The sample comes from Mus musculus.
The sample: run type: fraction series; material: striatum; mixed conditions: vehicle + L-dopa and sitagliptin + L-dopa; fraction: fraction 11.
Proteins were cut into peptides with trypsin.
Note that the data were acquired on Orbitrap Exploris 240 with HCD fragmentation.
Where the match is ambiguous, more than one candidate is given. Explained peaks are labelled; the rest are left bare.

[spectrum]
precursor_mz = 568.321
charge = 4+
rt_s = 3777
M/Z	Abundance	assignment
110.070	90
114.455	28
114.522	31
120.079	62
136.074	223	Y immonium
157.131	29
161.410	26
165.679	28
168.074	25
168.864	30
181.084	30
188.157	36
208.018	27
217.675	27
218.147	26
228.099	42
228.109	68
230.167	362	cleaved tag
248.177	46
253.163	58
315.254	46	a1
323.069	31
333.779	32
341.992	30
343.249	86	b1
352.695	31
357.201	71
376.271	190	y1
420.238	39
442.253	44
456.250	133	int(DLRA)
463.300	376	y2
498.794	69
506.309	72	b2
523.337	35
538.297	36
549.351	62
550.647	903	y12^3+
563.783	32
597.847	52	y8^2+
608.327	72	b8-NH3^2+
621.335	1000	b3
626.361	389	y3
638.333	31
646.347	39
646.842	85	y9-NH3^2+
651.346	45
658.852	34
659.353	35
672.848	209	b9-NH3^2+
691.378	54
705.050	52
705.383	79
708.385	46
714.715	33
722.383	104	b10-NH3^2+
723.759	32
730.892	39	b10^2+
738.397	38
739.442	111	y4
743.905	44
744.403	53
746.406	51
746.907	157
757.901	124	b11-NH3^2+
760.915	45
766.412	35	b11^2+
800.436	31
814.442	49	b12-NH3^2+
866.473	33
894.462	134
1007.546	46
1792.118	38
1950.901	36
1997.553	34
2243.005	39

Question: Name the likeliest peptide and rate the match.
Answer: [+229.1629]-LYDLRADREVAIYSK[+229.1629]
Match probability: 99%
Not ruled out: none

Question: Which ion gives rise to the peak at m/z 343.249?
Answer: Assignment for m/z 343.249: b1, i.e. the first residue (L), charge 1+.

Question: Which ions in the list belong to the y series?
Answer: y1, y2, y3, y4, y8 and y12.

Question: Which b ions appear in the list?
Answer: b1, b2, b3, b10 and b11.